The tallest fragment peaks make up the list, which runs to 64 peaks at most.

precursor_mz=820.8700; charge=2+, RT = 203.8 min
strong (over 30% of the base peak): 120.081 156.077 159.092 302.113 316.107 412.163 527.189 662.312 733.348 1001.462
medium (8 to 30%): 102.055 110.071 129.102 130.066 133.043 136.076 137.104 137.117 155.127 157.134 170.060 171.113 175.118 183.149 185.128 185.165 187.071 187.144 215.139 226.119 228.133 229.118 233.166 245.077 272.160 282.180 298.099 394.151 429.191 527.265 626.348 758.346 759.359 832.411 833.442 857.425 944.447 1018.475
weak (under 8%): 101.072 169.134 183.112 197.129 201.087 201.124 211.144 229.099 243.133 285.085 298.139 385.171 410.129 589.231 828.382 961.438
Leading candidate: [Gln->pyro-Glu]-QNWDLGSVTDILC[Carbamidomethyl]H
Confidence: very strong
Not ruled out: none in contention
Error: -2.8 ppm
Cleavages seen: 9 of 13
Protein: Alpha-mannosidase 2 (MAN2A1, Q16706)
Protein's organism: Homo sapiens
What each peak is:
immonium Q 101.072
immonium H 110.071
immonium C(cam) 133.043
y1 156.077
immonium W 159.092
y2-18 298.099
y2 316.107
b3-18 394.151
b3 412.163
y3 429.191
b4 527.189
y6 758.346
y7 857.425
y8 944.447
y9 1001.462

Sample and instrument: The sample was taken from Homo sapiens. Recorded for this sample: material: formalin-fixed paraffin-embedded tumor tissue; clinical group: diffuse large B-cell lymphoma; mixed: patient tumor and super-SILAC cell line standard; extract: tryptic peptides, strong anion exchange fractionation. Ions fragmented via HCD.